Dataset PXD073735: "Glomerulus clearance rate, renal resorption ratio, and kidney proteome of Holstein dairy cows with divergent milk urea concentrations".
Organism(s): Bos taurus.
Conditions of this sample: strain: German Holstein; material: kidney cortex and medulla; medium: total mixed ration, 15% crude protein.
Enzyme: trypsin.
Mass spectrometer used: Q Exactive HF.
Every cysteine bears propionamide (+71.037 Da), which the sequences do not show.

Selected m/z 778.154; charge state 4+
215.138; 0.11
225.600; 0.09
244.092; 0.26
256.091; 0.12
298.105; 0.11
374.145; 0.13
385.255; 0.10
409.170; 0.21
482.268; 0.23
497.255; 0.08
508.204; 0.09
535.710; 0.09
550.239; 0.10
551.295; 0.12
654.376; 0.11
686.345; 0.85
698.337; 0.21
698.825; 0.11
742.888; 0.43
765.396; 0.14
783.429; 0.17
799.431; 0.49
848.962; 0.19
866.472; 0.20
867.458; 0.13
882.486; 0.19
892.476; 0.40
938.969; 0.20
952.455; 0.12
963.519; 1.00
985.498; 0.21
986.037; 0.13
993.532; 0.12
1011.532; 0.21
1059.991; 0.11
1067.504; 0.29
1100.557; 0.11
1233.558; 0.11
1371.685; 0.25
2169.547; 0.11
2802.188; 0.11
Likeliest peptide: ETVKPVEVEEGESVILPCHPPPSAEPLR
Reliability: good, 90%
Runners-up: nothing close
Chemical formula: C137H221N35O45S
Explained intensity: 64%
Bonds covered: 13 of 27
Order not fixed by the main ion series: E1-V6, G11-E12, P17-H19, P21-E25, P26-R28
Ions assigned: y3+ (385.255), y9++ (482.268), b6+ (654.376), y12++ (686.345), b13-H2O++ (698.337), b13-NH3++ (698.825), y13++ (742.888), b7+ (783.429), y14++ (799.431), y15++ (848.962), y8+ (866.472), b8+ (882.486), y16++ (892.476), y9+ (963.519), y18++ (985.498), b9-H2O+ (993.532), b9+ (1011.532), y12+ (1371.685)